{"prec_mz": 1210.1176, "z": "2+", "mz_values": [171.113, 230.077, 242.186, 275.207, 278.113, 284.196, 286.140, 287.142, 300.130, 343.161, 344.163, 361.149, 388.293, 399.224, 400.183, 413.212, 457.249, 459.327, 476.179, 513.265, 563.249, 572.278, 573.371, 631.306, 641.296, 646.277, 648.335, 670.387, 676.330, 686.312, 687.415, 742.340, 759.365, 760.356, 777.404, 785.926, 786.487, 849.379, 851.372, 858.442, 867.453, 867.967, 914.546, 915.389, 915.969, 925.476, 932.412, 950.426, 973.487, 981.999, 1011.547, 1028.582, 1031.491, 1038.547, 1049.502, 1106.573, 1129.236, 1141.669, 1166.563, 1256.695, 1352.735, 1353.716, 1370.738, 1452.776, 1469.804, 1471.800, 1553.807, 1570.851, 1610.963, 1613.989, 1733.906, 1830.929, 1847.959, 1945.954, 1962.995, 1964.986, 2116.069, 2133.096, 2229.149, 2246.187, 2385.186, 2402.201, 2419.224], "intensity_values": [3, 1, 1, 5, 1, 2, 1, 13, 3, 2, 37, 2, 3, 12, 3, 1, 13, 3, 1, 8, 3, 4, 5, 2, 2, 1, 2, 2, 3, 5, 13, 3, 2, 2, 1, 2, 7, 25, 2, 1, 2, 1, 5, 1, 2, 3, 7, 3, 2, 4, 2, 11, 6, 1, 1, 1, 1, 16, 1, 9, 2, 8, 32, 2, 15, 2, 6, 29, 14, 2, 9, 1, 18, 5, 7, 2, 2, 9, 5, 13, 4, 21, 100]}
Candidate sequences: {"[Acetyl]-MLGLDNYTVNDLNQVNNALKK": "very strong, 99%"}
Modified residues: acetylation on the N-terminus
Theoretical neutral mass: 2418.2213 Da
Mass error: -0.3 ppm
Matched intensity: 84%
Bond coverage: 19 of 20
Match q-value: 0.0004
Precursor neutral mass: 2418.221 Da
Peak annotations:
* 171.113 = internal-LG
* 230.077 = internal-DN
* 242.186 = internal-LK
* 275.207 = y2
* 278.113 = internal-NY
* 284.196 = internal-LGL
* 286.140 = internal-GLD
* 287.142 = b2
* 300.130 = internal-NNA
* 343.161 = internal-LDN
* 344.163 = b3
* 388.293 = y3
* 399.224 = internal-LGLD
* 400.183 = internal-GLDN
* 413.212 = internal-NNAL
* 457.249 = b4
* 459.327 = y4
* 572.278 = b5
* 573.371 = y5
* 670.387 = y6-NH3
* 686.312 = b6
* 687.415 = y6
* 785.926 = y14 2+
* 786.487 = y7
* 849.379 = b7
* 867.453 = y15 2+
* 914.546 = y8
* 915.969 = y16-NH3 2+
* 932.412 = b8-H2O
* 950.426 = b8
* 973.487 = y17-NH3 2+
* 981.999 = y17 2+
* 1011.547 = y9-NH3
* 1028.582 = y9
* 1031.491 = b9-H2O
* 1038.547 = y18 2+
* 1049.502 = b9
* 1141.669 = y10
* 1256.695 = y11
* 1352.735 = y12-H2O
* 1353.716 = y12-NH3
* 1370.738 = y12
* 1452.776 = y13-NH3
* 1469.804 = y13
* 1570.851 = y14
* 1733.906 = y15
* 1830.929 = y16-NH3
* 1847.959 = y16
* 1945.954 = y17-NH3
* 1962.995 = y17
* 2116.069 = y19-NH3
* 2133.096 = y19
* 2229.149 = y20-NH3
* 2246.187 = y20
* 2419.224 = prec

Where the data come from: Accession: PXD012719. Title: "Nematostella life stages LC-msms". This one is from Nematostella vectensis. Digested with trypsin. Run on Q Exactive. Fragment peaks have been charge-reduced to 1+ wherever their charge could be determined.